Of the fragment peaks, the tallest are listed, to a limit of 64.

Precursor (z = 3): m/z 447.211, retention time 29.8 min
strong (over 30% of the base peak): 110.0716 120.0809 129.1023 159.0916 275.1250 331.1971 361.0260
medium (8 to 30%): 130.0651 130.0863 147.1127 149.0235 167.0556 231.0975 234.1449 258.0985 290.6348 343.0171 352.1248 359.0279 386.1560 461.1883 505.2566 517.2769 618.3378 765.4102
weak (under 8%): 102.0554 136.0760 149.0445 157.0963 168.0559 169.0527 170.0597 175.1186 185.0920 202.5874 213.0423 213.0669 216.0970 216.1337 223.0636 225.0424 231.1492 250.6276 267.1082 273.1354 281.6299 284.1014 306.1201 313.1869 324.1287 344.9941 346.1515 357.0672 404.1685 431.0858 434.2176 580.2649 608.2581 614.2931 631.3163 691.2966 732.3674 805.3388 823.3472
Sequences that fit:
1. HHEGFTNWPSK	0.99
Modified residues: none
Theoretical neutral mass: 1338.6105 Da
Share of listed intensity explained: 57%
Cleavages seen: 9 of 10
Precursor neutral mass: 1338.611 Da
What each peak is:
147.1127 → y1
234.1449 → y2
331.1971 → y3
517.2769 → y4
631.3163 → y5
732.3674 → y6
275.1250 → b2
404.1685 → b3
202.5874 → b3++
461.1883 → b4
231.0975 → b4++
608.2581 → b5
823.3472 → b7
129.1023 → y1-H2O
130.0863 → y1-NH3
216.1337 → y2-H2O
313.1869 → y3-H2O
157.0963 → y3-H2O++
250.6276 → y4-NH3++
614.2931 → y5-NH3
386.1560 → b3-H2O
691.2966 → b6-H2O
346.1515 → b6-H2O++
805.3388 → b7-H2O
580.2649 → a5
185.0920 → int(PS)
216.0970 → int(TN)
267.1082 → int(HE)
306.1201 → int(HEG-H2O)
324.1287 → int(HEG)
102.0554 → Imm-E
110.0716 → Imm-H
120.0809 → Imm-F
159.0916 → Imm-W
Likely co-fragmented peptide: KFIAMAGR, 2+, precursor 447.25. Ions: y1 175.1186, y4 434.2176, y5 505.2566, y6 618.3378, y7 765.4102

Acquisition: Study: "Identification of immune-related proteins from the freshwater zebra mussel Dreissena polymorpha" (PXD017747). Origin (species): Dreissena polymorpha. Peptides were generated by digestion with trypsin. Acquisition was done on Q Exactive HF.